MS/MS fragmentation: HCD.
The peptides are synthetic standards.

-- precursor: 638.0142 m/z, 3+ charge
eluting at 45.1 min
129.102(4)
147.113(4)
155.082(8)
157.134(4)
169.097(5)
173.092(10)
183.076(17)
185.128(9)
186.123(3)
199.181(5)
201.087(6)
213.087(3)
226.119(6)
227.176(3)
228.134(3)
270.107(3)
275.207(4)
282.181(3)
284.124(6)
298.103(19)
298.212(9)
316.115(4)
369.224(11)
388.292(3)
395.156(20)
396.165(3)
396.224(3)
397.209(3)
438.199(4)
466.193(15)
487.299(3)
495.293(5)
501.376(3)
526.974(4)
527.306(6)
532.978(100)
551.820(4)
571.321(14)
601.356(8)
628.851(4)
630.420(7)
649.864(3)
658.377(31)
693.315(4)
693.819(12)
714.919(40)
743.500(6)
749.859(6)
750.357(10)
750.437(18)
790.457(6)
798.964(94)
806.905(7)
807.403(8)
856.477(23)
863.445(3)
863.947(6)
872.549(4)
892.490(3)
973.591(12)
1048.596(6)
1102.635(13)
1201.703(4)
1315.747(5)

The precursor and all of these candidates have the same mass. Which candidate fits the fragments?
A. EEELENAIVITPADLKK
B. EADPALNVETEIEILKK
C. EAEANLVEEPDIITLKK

Option B: EADPALNVETEIEILKK.

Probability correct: 0.99
Matched peaks:
* 147.113 = y(1)
* 275.207 = y(2)
* 388.292 = y(3)
* 501.376 = y(4)
* 630.420 = y(5)
* 743.500 = y(6)
* 872.549 = y(7)
* 973.591 = y(8)
* 487.299 = y(8) 2+
* 1102.635 = y(9)
* 551.820 = y(9) 2+
* 1201.703 = y(10)
* 601.356 = y(10) 2+
* 1315.747 = y(11)
* 658.377 = y(11) 2+
* 714.919 = y(12) 2+
* 750.437 = y(13) 2+
* 798.964 = y(14) 2+
* 532.978 = y(14) 3+
* 856.477 = y(15) 2+
* 571.321 = y(15) 3+
* 201.087 = b(2)
* 316.115 = b(3)
* 129.102 = y(1)-H2O
* 649.864 = y(11)-NH3 2+
* 790.457 = y(14)-NH3 2+
* 183.076 = b(2)-H2O
* 298.103 = b(3)-H2O
* 395.156 = b(4)-H2O
* 466.193 = b(5)-H2O
* 693.315 = b(7)-H2O
* 173.092 = a(2)
* 157.134 = AL-CO internal
* 169.097 = PA internal
* 185.128 = AL internal
* 199.181 = IL-CO internal
* 213.087 = DP internal
* 227.176 = IL internal
* 228.134 = LN internal
* 282.181 = PAL internal
* 284.124 = ADP internal
* 396.224 = PALN internal
* 397.209 = DPAL internal
* 495.293 = PALNV internal